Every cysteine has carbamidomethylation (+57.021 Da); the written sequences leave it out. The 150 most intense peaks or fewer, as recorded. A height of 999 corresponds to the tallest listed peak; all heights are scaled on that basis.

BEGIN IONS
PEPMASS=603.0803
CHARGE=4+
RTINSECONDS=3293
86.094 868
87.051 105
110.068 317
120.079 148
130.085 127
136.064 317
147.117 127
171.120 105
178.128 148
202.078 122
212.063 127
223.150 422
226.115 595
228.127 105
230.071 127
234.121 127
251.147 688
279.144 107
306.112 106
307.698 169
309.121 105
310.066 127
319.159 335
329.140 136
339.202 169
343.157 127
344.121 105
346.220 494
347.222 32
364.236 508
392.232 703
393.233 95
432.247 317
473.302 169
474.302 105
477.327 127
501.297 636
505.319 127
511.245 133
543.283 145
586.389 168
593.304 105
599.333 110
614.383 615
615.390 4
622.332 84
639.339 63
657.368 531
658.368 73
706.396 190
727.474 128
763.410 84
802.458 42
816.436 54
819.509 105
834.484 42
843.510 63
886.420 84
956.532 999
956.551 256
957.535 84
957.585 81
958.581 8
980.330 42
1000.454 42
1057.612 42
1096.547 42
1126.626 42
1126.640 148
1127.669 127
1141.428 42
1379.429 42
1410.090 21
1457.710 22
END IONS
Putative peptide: HIIHLINDVAAVINNDPQIGDK
Probability correct: 99%
Elemental formula: C106H173N31O33
Bonds covered: 14 of 21
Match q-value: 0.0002
Measured neutral mass: 2408.292 Da
Marked peaks: 147.117 (y1), 319.159 (y3), 432.247 (y4), 657.368 (y6), 886.420 (y8), 1000.454 (y9), 251.147 (b2), 364.236 (b3), 501.297 (b4), 614.383 (b5), 307.698 (b5++), 727.474 (b6), 956.532 (b8), 1126.640 (b10), 599.333 (b11++), 130.085 (y1-NH3), 543.283 (y5-NH3), 639.339 (y6-H2O), 1096.547 (y10-NH3), 346.220 (b3-H2O), 110.068 (a1), 223.150 (a2), 473.302 (a4), 586.389 (a5), 226.115 (int PQ), 339.202 (int PQI), 343.157 (int IND), 344.121 (int NND), 477.327 (int IIHL), 86.094 (Imm-L/I), 347.222 (b3-H2O isotope), 474.302 (a4 isotope), 615.390 (b5 isotope), 658.368 (y6 isotope), 957.535 (b8 isotope)

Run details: Phosphopeptide enrichment by HAMMOC (hydroxy acid-modified metal oxide chromatography) followed by LC-MS/MS; some runs analyse a precipitate fraction. Protease: trypsin.